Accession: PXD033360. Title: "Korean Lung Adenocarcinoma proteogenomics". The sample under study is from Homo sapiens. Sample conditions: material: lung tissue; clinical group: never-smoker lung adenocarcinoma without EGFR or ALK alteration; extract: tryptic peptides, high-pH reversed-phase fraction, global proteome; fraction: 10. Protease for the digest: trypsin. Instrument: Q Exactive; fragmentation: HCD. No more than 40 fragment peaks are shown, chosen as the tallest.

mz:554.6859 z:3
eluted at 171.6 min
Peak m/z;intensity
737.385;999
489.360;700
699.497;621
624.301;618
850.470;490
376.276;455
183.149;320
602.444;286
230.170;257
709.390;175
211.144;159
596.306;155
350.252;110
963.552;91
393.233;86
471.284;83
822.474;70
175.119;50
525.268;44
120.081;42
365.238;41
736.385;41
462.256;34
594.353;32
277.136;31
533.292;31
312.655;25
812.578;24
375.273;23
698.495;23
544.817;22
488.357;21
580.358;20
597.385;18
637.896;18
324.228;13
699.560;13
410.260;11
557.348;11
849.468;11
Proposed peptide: (tmt)-YC(cam)ALLLPLLK(tmt) - 0.99
Modifications: a TMT 6/10/11-plex tag on the N-terminus, carbamidomethylation on C2 and a TMT 6/10/11-plex tag on K10
Chemical formula: C74[13C]8H138N14[15N]2O17S
Bond coverage: 8 of 9
Taxon: Homo sapiens
Measured neutral mass: 1661.036 Da
Residues whose order the peaks leave open: C2-A3
Annotated peaks:
- LP-28 internal, 183.149
- LP internal, 211.144
- whole tag, 230.170
- LLP internal, 324.228
- y4^2, 350.252
- a1, 365.238
- y1, 376.276
- b1, 393.233
- y2, 489.360
- a2, 525.268
- a3, 596.306
- y3, 602.444
- b3, 624.301
- y4, 699.497
- a4, 709.390
- b4, 737.385
- y5, 812.578
- a5, 822.474
- b5, 850.470
- b6, 963.552